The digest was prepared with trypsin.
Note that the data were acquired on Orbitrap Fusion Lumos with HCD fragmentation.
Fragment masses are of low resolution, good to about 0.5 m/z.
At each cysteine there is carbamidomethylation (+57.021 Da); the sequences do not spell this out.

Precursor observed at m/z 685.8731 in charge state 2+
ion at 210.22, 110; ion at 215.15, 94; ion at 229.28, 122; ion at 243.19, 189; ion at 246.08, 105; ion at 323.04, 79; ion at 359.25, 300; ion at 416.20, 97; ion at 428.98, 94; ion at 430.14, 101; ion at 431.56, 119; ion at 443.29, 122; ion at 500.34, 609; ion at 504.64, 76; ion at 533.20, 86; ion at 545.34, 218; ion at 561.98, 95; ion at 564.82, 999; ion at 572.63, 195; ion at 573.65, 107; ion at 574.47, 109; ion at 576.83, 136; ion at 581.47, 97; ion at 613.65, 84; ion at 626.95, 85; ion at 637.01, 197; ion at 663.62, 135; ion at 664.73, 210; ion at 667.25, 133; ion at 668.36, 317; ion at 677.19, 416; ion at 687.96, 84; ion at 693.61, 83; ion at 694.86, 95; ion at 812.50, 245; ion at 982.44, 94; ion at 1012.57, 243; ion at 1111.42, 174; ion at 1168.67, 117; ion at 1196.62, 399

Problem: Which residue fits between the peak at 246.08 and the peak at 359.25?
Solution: Taking the difference yields 113.17, in agreement with leucine or isoleucine (L/I), residue mass 113.08.

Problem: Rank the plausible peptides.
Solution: LEEAVQRGEIAR
Certainty: high, 99%
Could also be: none close

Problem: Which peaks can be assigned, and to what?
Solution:
- a2, 215.15
- b2, 243.19
- y2, 246.08
- y3, 359.25
- b4, 443.29
- y9++, 500.34
- y5, 545.34
- y10++, 564.82
- prec-H2O++, 677.19
- y7-NH3, 812.50
- b9, 1012.57
- a11, 1168.67
- b11, 1196.62

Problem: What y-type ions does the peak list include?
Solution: y2, y3, y5, y9 and y10.

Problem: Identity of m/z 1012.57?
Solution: The annotation at m/z 1012.57 is b9, which stands for the first 9 residues (LEEAVQRGE), charge 1+.